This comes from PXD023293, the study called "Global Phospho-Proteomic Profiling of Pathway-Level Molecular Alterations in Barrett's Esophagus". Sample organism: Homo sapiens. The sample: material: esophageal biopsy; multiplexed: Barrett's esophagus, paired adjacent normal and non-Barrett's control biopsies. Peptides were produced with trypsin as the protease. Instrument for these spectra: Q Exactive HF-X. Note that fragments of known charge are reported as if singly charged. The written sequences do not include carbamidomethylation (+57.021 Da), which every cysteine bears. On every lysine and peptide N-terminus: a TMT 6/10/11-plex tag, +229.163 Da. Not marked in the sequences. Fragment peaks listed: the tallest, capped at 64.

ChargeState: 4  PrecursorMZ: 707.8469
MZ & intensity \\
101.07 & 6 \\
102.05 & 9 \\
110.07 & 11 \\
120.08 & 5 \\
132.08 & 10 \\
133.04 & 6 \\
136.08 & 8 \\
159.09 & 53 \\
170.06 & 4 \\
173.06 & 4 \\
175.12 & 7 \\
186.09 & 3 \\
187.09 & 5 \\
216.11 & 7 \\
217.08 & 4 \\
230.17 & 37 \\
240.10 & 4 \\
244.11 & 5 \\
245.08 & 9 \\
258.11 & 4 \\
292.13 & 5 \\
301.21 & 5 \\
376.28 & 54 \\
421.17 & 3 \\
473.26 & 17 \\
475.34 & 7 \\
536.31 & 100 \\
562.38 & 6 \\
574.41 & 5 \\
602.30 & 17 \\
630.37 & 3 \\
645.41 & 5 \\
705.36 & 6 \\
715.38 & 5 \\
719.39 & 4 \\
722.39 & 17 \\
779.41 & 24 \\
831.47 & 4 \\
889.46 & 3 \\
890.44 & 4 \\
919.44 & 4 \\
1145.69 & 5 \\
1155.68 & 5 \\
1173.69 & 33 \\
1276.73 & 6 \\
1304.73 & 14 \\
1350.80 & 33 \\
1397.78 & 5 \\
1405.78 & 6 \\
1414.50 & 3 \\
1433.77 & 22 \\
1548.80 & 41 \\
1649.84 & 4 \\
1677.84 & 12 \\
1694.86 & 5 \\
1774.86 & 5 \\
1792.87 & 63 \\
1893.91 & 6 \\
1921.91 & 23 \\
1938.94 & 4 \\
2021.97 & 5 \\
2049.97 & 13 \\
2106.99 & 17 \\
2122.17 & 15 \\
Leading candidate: AGDELTKMEDEDEQGWCK
Posterior probability: 0.99
Precursor error: -1.0 ppm
Bonds covered: 15 of 17
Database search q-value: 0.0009
Protein match: Protein kinase C and casein kinase substrate in neurons protein 2 (PACSIN2, Q9UNF0)
Protein positions: 449-466
Organism: Homo sapiens
Neutral mass: 2827.358 Da
Order not fixed by the main ion series: G2-D3, T6-K7
Matched peaks: y1 = 376.28; y2 = 536.31; y3 = 722.39; y4 = 779.41; b1 = 301.21; b3 = 473.26; b4 = 602.30; b5 = 715.38; b7 = 1173.69; b8 = 1304.73; b9 = 1433.77; b10 = 1548.80; b11 = 1677.84; b12 = 1792.87; b13 = 1921.91; b14 = 2049.97; b15 = 2106.99; y3-NH3 = 705.36; y5-NH3 = 890.44; b7-H2O = 1155.68; b12-H2O = 1774.86; a7 = 1145.69; a8 = 1276.73; a9 = 1405.78; a11 = 1649.84; a13 = 1893.91; a14 = 2021.97; int GD = 173.06; int QG = 186.09; int GW-CO = 216.11; int DE-CO = 217.08; int EQ-H2O = 240.10; int GW = 244.11; int DE = 245.08; int EQ = 258.11; int TKME = 719.39; imm(Q) = 101.07; imm(E) = 102.05; imm(C(cam)) = 133.04; imm(W) = 159.09; tag ion = 230.17